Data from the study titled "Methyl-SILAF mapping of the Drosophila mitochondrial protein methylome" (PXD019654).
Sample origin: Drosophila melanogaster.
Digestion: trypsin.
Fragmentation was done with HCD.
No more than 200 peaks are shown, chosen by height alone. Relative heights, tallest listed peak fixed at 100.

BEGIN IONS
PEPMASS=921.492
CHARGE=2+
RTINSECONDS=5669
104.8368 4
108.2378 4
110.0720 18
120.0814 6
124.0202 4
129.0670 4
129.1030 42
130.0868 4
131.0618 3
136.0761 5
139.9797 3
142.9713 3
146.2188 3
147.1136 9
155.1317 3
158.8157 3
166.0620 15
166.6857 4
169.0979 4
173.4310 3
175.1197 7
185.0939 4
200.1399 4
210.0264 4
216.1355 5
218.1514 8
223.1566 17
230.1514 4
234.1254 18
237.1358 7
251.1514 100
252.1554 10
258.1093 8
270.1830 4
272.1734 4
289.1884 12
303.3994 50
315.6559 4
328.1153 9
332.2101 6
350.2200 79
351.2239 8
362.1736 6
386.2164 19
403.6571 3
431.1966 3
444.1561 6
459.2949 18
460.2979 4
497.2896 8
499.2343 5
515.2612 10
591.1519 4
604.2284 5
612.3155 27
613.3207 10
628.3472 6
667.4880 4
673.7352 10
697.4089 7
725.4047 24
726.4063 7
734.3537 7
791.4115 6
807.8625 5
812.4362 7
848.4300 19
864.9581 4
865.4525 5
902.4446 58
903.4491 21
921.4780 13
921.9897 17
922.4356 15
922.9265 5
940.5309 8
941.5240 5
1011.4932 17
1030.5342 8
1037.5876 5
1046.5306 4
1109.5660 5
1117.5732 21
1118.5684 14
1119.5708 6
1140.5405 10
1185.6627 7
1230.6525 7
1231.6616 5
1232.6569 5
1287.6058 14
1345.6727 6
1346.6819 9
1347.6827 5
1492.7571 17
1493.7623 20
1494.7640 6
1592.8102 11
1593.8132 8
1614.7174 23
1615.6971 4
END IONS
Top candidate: LHVFDISKPAC(cam)DGLAAK, probability 99%
Intensity explained: 63%
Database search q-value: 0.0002
Precursor neutral mass: 1840.969 Da
Stretches of unproven order: L1-H2, C11-D12, G13-L14
Fragment matches: 251.1514 b2+ | 350.2200 b3+ | 902.4446 y9+ | 129.1030 y1-H2O+ | 612.3155 b5+ | 725.4047 b6+ | 903.4491 y9+ M+1 | 1117.5732 y11+ | 1493.7623 y14+ M+1 | 848.4300 b16++ | 459.2949 y5+ | 110.0720 imm(H) | 1492.7571 y14+ | 223.1566 a2+ | 1118.5684 y11+ M+1 | 289.1884 y3+ | 613.3207 b5+ M+1 | 252.1554 b2+ M+1 | 147.1136 y1+ | 1346.6819 y13+ M+1 | 940.5309 b8+ | 1030.5342 y10+ | 218.1514 y2+ | 351.2239 b3+ M+1 | 497.2896 b4+ | 734.3537 y7+ | 237.1358 int HV | 812.4362 b7+ | 1230.6525 y12+ | 697.4089 a6+ | 726.4063 b6+ M+1 | 444.1561 int PAC(cam)D | 362.1736 int VFD | 1494.7640 y14+ M+2 | 120.0814 imm(F) | 1345.6727 y13+ | 332.2101 b3-H2O+ | 1119.5708 y11+ M+2 | 1347.6827 y13+ M+2 | 1232.6569 y12+ M+2 | 499.2343 int HVFD | 1037.5876 b9+ | 216.1355 int SK | 1231.6616 y12+ M+1 | 200.1399 y2-H2O+ | 460.2979 y5+ M+1 | 169.0979 int PA | 130.0868 y1-NH3+
Probable co-eluting peptide: KTPDDFEYGYLEPNR (2+), giving 175.1197 y1+ | 230.1514 b2+ | 386.2164 y3+ | 515.2612 y4+ | 628.3472 y5+ | 791.4115 y6+ | 1011.4932 y8+ | 1140.5405 y9+ | 1287.6058 y10+ | 1614.7174 y13+